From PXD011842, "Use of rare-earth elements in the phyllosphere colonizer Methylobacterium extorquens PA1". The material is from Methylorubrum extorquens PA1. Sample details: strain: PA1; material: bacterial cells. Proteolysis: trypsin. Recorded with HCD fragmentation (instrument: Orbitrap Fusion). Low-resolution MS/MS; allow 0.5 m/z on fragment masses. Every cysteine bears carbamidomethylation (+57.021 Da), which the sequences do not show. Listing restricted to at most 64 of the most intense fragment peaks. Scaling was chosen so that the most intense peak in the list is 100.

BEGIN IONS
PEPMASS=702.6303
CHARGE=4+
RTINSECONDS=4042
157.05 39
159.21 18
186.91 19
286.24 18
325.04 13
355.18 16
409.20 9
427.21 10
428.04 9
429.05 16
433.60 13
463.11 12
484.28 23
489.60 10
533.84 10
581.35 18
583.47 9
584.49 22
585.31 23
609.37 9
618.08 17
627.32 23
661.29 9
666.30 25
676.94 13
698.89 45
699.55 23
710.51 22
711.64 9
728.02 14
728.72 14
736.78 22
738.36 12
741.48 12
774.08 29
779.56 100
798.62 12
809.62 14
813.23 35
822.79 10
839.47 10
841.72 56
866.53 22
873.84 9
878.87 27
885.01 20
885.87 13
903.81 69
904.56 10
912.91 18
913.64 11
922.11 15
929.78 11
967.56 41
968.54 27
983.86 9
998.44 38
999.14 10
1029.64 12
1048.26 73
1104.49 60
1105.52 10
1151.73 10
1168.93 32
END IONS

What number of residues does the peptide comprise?
Peptide length = 26 residues.

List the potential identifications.
VGESVEIVGIRPTTTTTVTGVEMFRK
P(correct): 99%

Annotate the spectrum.
157.05 -> b2 | 286.24 -> b3 or y2-NH3 | 355.18 -> b4-H2O | 533.84 -> y9^2 | 581.35 -> y4 | 584.49 -> y10^2 | 609.37 -> y16^3 | 710.51 -> y5 | 711.64 -> y5 iso1 | 736.78 -> y20^3 | 779.56 -> y21^3 | 809.62 -> y6 | 841.72 -> y23^3 | 866.53 -> y7 | 903.81 -> y25^3 | 967.56 -> y8 | 968.54 -> y8 iso1 | 998.44 -> y18^2 | 1104.49 -> y20^2 | 1168.93 -> y21^2

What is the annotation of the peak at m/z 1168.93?
The peak at m/z 1168.93 is y21^2: the last 21 residues (EIVGIRPTTTTTVTGVEMFRK), charge 2+.

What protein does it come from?
Elongation factor Tu (tuf, A0AAX3WDS1), residues 241 to 266 (shared; other genes: 1).

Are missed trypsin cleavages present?
The missed-cleavage count is 1, with no cut after R25.

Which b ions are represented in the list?
b2.